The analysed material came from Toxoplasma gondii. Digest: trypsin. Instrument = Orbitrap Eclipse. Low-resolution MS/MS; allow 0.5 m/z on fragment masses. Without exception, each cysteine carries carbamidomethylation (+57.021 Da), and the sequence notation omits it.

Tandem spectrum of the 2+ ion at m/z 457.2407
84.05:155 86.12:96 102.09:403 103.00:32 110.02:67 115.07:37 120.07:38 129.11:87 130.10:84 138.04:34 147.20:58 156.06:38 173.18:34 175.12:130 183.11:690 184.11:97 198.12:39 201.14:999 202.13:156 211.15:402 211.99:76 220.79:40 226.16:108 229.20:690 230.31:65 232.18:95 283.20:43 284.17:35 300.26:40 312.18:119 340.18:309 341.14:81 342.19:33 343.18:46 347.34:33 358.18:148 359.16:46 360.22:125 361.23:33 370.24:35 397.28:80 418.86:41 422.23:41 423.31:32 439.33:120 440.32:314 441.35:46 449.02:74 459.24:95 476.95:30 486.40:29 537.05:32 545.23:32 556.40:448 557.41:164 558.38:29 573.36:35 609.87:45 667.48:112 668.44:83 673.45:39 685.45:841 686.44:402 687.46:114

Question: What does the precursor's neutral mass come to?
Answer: Neutral mass: 912.467 Da; formula: (m/z − 1.00728) × 2.

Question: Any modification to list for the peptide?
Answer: None.

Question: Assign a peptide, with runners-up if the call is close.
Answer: EVEVPQGR
Reliability: 98%

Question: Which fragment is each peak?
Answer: 175.12 [y1] | 232.18 [y2] | 360.22 [y3] | 556.40 [y5] | 685.45 [y6] | 229.20 [b2] | 358.18 [b3] | 667.48 [y6-H2O] | 211.15 [b2-H2O] | 340.18 [b3-H2O] | 102.09 [a1] | 201.14 [a2] | 359.16 [b3 M+1] | 361.23 [y3 M+1] | 557.41 [y5 M+1] | 686.44 [y6 M+1]

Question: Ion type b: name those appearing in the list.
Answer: b2 and b3.

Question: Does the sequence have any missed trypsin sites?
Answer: Count: 0.